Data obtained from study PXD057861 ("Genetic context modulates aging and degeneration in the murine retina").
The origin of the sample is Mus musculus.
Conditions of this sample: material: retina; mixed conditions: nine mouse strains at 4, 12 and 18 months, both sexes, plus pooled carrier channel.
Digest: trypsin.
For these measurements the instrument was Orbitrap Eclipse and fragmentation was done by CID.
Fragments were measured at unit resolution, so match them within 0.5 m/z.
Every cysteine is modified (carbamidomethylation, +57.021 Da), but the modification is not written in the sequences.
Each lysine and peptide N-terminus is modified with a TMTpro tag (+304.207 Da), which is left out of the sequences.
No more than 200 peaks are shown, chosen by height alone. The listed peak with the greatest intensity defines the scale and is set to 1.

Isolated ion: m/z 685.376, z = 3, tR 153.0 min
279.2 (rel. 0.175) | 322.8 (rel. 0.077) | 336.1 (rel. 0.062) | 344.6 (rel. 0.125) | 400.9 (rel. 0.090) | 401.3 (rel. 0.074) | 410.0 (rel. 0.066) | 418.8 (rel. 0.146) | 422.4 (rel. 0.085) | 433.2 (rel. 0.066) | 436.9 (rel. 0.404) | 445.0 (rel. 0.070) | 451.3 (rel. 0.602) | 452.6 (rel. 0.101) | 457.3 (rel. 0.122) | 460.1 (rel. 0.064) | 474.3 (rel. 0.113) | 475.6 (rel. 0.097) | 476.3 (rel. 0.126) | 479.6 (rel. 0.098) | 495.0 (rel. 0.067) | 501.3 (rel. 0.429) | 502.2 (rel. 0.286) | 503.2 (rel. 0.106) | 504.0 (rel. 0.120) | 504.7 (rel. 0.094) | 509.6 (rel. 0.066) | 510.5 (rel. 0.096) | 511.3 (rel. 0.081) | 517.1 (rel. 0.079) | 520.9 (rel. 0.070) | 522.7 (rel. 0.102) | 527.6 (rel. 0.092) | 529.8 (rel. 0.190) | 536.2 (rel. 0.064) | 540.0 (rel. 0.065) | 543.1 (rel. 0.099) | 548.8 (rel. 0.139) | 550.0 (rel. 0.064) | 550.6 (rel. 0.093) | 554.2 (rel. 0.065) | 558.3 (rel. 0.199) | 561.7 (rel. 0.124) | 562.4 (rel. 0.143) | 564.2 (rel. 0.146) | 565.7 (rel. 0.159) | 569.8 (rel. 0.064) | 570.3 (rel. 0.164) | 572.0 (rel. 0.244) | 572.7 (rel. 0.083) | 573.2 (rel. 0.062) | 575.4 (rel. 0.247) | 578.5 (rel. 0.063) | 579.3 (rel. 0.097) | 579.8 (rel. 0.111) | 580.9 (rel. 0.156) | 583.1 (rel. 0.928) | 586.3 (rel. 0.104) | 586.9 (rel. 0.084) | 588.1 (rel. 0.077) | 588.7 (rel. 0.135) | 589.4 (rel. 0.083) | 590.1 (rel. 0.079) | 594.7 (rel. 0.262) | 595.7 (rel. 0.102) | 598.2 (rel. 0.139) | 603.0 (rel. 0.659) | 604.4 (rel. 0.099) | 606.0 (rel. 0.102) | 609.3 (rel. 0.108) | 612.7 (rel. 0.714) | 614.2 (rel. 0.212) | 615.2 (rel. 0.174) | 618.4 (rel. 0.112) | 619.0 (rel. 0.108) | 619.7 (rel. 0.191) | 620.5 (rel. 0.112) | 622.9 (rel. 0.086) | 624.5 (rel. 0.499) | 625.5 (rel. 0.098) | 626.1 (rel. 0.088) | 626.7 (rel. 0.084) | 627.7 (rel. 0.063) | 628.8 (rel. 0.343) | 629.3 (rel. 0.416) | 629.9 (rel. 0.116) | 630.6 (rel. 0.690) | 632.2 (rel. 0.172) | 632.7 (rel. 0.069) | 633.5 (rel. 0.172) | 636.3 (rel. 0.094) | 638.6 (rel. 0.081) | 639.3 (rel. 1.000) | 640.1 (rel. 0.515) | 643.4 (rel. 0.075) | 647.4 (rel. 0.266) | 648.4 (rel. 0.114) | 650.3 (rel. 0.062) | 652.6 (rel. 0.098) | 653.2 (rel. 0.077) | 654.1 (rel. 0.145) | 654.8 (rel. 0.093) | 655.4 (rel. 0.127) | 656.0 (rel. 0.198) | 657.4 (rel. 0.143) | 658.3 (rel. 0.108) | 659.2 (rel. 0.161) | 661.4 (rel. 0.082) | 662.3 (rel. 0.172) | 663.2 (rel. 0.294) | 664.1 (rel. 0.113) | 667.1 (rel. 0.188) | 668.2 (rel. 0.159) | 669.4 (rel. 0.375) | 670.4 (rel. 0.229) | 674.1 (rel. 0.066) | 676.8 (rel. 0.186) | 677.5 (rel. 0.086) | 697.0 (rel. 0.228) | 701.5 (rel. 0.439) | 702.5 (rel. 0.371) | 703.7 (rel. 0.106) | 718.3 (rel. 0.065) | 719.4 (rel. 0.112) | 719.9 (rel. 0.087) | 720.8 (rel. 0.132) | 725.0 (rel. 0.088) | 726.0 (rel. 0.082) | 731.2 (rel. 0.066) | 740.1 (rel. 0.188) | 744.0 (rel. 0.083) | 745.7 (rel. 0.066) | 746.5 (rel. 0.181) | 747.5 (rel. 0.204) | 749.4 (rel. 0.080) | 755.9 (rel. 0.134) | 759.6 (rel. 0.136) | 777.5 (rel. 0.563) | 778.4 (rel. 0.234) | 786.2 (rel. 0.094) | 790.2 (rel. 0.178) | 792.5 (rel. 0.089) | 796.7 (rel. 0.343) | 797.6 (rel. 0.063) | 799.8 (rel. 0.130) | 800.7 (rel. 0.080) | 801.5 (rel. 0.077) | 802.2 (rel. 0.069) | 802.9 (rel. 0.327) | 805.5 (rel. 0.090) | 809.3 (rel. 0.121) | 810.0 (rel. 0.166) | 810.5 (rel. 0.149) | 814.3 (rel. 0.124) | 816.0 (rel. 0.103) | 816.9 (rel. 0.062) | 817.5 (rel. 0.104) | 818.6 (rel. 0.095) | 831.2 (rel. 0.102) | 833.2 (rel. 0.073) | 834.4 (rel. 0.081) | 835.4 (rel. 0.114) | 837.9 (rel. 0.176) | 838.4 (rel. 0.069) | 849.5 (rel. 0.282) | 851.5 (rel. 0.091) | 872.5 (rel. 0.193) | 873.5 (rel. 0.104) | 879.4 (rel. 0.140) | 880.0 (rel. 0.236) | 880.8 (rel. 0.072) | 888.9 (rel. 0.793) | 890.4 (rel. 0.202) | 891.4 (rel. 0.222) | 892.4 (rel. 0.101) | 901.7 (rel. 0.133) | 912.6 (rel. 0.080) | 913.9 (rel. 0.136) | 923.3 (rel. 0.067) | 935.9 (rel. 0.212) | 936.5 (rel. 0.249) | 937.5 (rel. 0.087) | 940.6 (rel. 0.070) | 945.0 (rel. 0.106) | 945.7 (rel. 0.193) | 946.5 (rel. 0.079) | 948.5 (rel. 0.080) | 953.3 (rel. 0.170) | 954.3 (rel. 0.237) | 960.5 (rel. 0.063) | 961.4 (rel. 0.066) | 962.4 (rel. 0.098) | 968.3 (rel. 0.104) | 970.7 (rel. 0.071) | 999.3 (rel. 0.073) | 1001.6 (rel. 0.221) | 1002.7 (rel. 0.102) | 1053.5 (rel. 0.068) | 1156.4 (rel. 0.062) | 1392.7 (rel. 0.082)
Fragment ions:
279.2,y2
662.3,y6
777.5,y7
890.4,y8
1053.5,y9
575.4,b3
1001.6,b7
583.1,b8^2
639.3,b9^2
1392.7,b10
697.0,b10^2
837.9,b13^2
888.9,b14^2
630.6,b9-H2O^2
476.3,a2
872.5,b6 or y8-H2O
778.4,y7 isotope
1002.7,b7 isotope
Likeliest peptide: AQAILAEYLDPQGTLF
Confidence in the match: 90%
Runners-up: -
Molecular formula: C89[13C]7H149N19[15N]2O28
Explained intensity: 19%
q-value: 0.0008
Protein: Rhodopsin kinase GRK1 (Grk1, Q9WVL4)
Location: 107-122
Measured neutral mass: 2053.106 Da
Peptide ends: one end was not made by the enzyme
Residues the ladder does not order: A1-A3, I4-E7, P11-G13, L15-F16